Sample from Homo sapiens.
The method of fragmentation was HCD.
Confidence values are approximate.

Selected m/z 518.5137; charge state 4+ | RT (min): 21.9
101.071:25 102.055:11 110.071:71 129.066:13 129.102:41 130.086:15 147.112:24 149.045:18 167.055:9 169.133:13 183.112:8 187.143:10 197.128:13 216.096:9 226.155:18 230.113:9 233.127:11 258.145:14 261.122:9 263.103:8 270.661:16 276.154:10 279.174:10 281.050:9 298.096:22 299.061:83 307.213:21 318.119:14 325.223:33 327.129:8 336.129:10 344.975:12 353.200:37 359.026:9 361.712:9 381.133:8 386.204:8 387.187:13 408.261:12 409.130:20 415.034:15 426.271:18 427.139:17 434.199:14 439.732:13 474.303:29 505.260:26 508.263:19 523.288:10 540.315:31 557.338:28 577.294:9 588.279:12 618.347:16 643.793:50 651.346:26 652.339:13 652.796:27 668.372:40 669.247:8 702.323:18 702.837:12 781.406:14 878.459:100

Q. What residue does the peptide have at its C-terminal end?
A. Lysine (K)

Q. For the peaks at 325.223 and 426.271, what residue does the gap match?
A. Between the peaks lies a gap of 101.048, matching threonine (T), for which the residue mass is 101.048.

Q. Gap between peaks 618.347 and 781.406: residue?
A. The gap amounts to 163.059; the matching residue is tyrosine (Y) at residue mass 163.063.

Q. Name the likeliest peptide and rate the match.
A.
1. KPVTNQVEC[Carbamidomethyl]HPYLTQEK [99%]

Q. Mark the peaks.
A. imm. Q = 101.071 | imm. E = 102.055 | imm. H = 110.071 | y1-H2O = 129.102 | y1-NH3 = 130.086 | y1 = 147.112 | int PV-CO = 169.133 | int PV = 197.128 | int TN = 216.096 | b2 = 226.155 | int TQ = 230.113 | int PY-CO = 233.127 | y2-H2O = 258.145 | int PY = 261.122 | b5++ = 270.661 | y2 = 276.154 | int C[Carbamidomethyl]H = 298.096 | b3-H2O = 307.213 | b3 = 325.223 | y3-H2O = 386.204 | y3-NH3 = 387.187 | b4-H2O = 408.261 | int EC[Carbamidomethyl]H-H2O = 409.130 | b4 = 426.271 | int EC[Carbamidomethyl]H = 427.139 | y7++ = 439.732 | y4 = 505.260 | y8++ = 508.263 | b5-NH3 = 523.288 | b5 = 540.315 | y9++ = 588.279 | y5 = 618.347 | y10-H2O++ = 643.793 | b6-NH3 = 651.346 | y10++ = 652.796 | b6 = 668.372 | y6 = 781.406 | y7 = 878.459

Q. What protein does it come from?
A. Aldo-keto reductase family 1 member B10 (AKR1B10, O60218), residues 179 to 195 (shared; other genes: 1).